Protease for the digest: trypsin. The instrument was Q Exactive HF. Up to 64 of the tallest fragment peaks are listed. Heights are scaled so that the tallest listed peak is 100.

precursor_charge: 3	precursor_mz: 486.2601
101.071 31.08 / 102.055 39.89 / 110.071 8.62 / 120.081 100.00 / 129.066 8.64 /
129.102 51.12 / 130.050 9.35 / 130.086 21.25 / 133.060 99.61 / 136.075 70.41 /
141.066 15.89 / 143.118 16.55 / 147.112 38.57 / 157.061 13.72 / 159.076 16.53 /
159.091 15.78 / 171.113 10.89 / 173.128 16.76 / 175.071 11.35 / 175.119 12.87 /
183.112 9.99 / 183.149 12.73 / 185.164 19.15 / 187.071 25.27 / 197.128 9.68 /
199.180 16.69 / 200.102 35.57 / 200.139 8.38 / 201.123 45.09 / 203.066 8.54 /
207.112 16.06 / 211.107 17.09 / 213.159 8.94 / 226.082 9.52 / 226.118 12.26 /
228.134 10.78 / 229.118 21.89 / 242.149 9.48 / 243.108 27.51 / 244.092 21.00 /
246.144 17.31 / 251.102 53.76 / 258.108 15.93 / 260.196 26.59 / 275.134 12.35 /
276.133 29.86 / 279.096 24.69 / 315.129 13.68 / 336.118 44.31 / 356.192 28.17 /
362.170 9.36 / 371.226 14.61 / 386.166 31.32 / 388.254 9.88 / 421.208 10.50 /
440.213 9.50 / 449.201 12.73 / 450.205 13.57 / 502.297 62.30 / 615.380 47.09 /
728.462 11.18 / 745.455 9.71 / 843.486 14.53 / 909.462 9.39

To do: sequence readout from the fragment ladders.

The neutral mass is 1455.758 Da for the 3+ precursor at m/z 486.2601.

We read the y series from the C-terminus, starting from water plus a proton (19.018):
y1 147.112: +128.094 = K
y2 260.196: +113.084 = L/I
y3 388.254: +128.058 = Q
y4 502.297: +114.043 = N
y5 615.380: +113.083 = L/I
y6 728.462: +113.082 = L/I
y7 843.486: +115.024 = D
MH+ exceeds the last y ion by 613.28, corresponding to a stretch of undetermined residues

Stepping through the b ions from the N-terminus, beginning from a proton (1.007):
b ion 187.071: +186.064 = a gap that could be W, or A + D, or E + G
b ion 258.108: +71.037 = A
b ion 386.166: +128.058 = Q

Given the precursor mass, the b ion at 386.166 and the y ion at 843.486 break bonds that are 228.12 apart: a gap that could be D + L/I, or E + V

From these steps alone: <186.064>AQ<228.12>DLLNQLK. L stands for leucine or isoleucine, which have the same mass.

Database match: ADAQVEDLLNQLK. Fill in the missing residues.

186.064 = AD (calculated 186.064)
228.12 = VE (calculated 228.111)
The whole peptide comes to 1455.757 Da, against 1455.758 measured.

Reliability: 0.99
Fragment matches: 101.071 (imm Q), 102.055 (imm E), 129.102 (y1-H2O), 130.086 (y1-NH3), 147.112 (y1), 159.076 (a2), 187.071 (b2), 258.108 (b3), 260.196 (y2), 315.129 (DAQ internal), 356.192 (LNQ internal), 371.226 (y3-NH3), 386.166 (b4), 388.254 (y3), 502.297 (y4), 615.380 (y5), 728.462 (y6), 843.486 (y7)